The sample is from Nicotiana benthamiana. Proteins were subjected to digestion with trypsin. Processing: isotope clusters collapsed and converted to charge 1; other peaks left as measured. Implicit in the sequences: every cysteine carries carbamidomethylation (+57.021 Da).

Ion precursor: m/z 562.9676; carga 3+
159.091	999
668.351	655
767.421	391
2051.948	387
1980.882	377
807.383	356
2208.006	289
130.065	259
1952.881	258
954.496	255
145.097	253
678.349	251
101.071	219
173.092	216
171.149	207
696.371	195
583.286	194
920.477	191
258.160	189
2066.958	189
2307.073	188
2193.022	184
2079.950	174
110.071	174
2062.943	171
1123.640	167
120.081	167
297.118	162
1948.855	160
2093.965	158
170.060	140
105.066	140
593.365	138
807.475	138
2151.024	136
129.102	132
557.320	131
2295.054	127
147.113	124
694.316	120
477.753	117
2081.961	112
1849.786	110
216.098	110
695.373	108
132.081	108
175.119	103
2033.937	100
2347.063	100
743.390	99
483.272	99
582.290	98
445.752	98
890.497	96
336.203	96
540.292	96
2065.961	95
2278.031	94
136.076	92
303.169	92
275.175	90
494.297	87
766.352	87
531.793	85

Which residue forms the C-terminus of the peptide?
K = lysine.

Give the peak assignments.
668.351 is b6, 767.421 is b7, 678.349 is y6, 101.071 is Imm-Q, 920.477 is y8, 110.071 is Imm-H, 120.081 is Imm-F, 129.102 is y1-18, 147.113 is y1, 743.390 is y7-64, 483.272 is b4, 336.203 is b3, 540.292 is b5

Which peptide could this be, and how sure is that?
HVVFGQVIEGM[+15.9949]DVIK [90%]

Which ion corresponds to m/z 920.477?
Peak m/z 920.477 -> y8: the last 8 residues (IEGMDVIK), charge 1+.

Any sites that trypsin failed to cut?
Missed sites: 0.